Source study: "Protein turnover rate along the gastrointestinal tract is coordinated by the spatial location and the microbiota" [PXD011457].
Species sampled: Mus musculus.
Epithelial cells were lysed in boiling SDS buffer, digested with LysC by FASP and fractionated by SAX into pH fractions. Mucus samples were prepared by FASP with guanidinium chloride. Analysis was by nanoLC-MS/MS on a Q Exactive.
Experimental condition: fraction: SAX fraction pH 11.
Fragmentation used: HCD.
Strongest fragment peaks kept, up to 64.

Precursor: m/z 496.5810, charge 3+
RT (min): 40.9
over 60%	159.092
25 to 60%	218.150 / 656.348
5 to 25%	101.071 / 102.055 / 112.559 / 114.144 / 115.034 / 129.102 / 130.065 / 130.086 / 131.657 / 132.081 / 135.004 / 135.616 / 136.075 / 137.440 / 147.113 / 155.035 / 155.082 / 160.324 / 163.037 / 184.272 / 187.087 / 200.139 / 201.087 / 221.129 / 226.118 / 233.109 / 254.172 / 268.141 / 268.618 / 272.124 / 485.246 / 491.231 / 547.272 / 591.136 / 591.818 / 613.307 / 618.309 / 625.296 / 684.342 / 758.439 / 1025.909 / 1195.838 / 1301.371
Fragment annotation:
y1	147.113
y2	218.150
y5	547.272
y6	618.309
b4	485.246
b5	613.307
b6	684.342
y1-18	129.102
y1-17	130.086
y2-18	200.139
b2-17	268.141
a1	101.071
a6	656.348
int. EA	201.087
int. AEA	272.124
imm E	102.055
imm W	159.092
Suggested sequence: QREAQAWAEAEAK, very strong
Modified residues: none; Elemental formula: C63H98N20O22; Theoretical neutral mass: 1486.7165 Da; Mass error: +3.2 ppm; Backbone bonds with an ion: 7 of 12; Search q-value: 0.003; Protein match: LIM domain only 7 (Lmo7, A0AAQ4VMW3); Residues: 1368-1380; Protein's organism: Mus musculus; Observed mass: 1486.721 Da; Residues the ladder does not order: Q1-A4, E9-E11